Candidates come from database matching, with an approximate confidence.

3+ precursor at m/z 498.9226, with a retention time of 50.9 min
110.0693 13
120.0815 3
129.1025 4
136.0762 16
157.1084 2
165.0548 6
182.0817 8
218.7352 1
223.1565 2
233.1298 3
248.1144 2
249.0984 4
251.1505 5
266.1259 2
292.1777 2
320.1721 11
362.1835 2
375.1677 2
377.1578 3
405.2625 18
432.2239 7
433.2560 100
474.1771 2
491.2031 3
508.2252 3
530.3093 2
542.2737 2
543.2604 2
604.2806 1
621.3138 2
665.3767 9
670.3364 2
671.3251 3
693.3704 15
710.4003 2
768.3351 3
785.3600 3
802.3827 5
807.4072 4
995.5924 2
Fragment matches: immonium H = 110.0693 | immonium Y = 136.0762 | y1 = 182.0817 | int(HL-CO) = 223.1565 | int(HL) = 251.1505 | int(QH) = 266.1259 | a2 = 292.1777 | b2 = 320.1721 | int(PYN) = 375.1677 | a3 = 405.2625 | y3 = 432.2239 | b3 = 433.2560 | int(NQQH) = 508.2252 | b4 = 530.3093 | y4-H2O = 542.2737 | y4-NH3 = 543.2604 | a5 = 665.3767 | b5 = 693.3704 | y6-NH3 = 785.3600 | y6 = 802.3827 | b6 = 807.4072
Ranking:
* RYLPYNQQHLY (prob. 99%)
Molecular formula: C70H99N19O18 | Theoretical neutral mass: 1493.7415 Da | Mass error: +3.0 ppm | Bond coverage: 7 of 10 | Measured neutral mass: 1493.746 Da | Order not shown by the fragments: R1-Y2, H9-L10

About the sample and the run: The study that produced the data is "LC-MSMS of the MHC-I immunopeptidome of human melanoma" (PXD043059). Taxon: Homo sapiens. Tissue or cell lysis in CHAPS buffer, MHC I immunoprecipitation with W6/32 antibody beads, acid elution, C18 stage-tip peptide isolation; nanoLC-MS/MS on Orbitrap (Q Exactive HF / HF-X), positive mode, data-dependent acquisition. Conditions of this sample: extract: MHC class I immunoprecipitated peptides. The peptides were not produced by a protease digestion step.